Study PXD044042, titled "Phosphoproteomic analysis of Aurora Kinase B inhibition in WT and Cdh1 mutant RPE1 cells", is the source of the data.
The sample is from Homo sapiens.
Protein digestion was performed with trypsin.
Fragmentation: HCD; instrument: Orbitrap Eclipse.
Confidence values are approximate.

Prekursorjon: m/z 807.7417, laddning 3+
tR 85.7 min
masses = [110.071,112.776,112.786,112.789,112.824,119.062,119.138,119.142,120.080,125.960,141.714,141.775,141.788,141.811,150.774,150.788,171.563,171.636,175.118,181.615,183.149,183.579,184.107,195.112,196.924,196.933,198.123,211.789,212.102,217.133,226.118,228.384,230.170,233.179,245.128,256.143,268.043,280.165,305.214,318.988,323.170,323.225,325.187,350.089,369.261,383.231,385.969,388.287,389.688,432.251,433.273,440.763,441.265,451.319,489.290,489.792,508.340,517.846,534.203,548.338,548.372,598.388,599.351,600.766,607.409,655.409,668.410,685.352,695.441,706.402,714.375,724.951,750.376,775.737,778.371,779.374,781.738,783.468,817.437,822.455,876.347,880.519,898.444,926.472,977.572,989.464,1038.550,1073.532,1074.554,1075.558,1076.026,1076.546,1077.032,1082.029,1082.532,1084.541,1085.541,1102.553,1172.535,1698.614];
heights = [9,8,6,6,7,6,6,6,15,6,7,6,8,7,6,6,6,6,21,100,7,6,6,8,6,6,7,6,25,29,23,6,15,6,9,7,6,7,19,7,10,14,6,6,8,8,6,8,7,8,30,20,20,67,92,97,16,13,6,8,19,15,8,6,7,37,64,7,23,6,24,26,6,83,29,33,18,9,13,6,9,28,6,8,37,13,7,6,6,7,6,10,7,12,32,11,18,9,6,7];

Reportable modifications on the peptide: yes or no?
Yes, the peptide carries a TMTpro tag on the N-terminus, oxidation on M2, phosphorylation on S3 and a TMTpro tag on K15.

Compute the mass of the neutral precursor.
It comes to 2420.203 Da, via (m/z − 1.00728) × 3.

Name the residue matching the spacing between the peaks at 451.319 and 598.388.
The observed gap, 147.069, agrees with the residue mass of phenylalanine (F), 147.068.

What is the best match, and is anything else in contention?
(tmtpro)-QM(ox)S(ph)EPNIPFPPQGFK(tmtpro) 99%

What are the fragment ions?
451.319 y1+
598.388 y2+
655.409 y3+
783.468 y4+
880.519 y5+
440.763 y5++
977.572 y6+
489.290 y6++
433.273 b1+
876.347 b4+
432.251 y5-NH3++
778.371 b4-H3PO4+
989.464 b6-H3PO4+
1102.553 b7-H3PO4+
323.170 internal PPQ
325.187 internal PNI
120.080 imm F
305.214 intact tag
441.265 y5++ M+1
489.792 y6++ M+1

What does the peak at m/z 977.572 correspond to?
At m/z 977.572 the ion is y6+, which denotes the last 6 residues (PPQGFK), charge 1+.

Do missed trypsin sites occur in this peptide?
None present.

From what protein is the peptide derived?
ETS translocation variant 1 (ETV1, P50549), residues 214 to 228.